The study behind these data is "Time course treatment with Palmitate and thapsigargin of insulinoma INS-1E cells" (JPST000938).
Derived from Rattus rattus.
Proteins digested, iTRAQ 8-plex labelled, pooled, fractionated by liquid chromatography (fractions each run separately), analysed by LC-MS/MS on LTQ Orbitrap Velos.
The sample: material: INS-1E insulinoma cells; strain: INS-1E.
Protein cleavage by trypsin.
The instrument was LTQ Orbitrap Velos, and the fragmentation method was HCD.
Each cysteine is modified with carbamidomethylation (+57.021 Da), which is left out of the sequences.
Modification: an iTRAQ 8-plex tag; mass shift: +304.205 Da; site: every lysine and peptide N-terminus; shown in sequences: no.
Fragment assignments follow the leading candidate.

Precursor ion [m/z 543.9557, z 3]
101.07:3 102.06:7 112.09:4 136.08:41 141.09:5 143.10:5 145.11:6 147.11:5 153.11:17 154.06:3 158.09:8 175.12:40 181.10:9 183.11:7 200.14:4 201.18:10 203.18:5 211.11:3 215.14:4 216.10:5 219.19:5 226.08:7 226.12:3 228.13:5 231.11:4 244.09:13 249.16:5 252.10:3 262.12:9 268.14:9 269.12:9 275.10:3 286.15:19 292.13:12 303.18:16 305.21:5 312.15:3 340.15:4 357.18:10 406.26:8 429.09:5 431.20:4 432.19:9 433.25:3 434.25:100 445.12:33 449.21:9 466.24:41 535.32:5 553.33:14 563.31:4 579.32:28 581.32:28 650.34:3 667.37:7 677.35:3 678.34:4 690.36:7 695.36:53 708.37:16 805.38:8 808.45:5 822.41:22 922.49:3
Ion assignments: y1 175.12 | y2 303.18 | y3 466.24 | y4 579.32 | y5 708.37 | y6 822.41 | b1 434.25 | b2 581.32 | b3 695.36 | b4 808.45 | b5 922.49 | y1-NH3 158.09 | y2-NH3 286.15 | y3-NH3 449.21 | y5-H2O 690.36 | y6-NH3 805.38 | b2-H2O 563.31 | b3-H2O 677.35 | b3-NH3 678.34 | a1 406.26 | a2 553.33 | a3 667.37 | int(NL-CO) 200.14 | int(NE-CO) 216.10 | int(NE-H2O) 226.08 | int(NL) 228.13 | int(NE) 244.09 | int(FN) 262.12 | int(YQ) 292.13 | int(LNE) 357.18 | immonium Q 101.07 | immonium E 102.06 | immonium R-NH3 112.09 | immonium Y 136.08 | tag ion 305.21
Leading candidate: EFNLNELYQR - 99%
Modifications: only the fixed ones; Calculated mass: 1628.8465 Da; Mass error: -0.8 ppm; Explained intensity: 75%; Backbone bonds with an ion: 9 of 9; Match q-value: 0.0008; Protein match: Thioredoxin-related transmembrane protein 2 (Tmx2, Q5XIK2); Position in protein: 254-263; Precursor neutral mass: 1628.845 Da; Order not fixed by the main ion series: none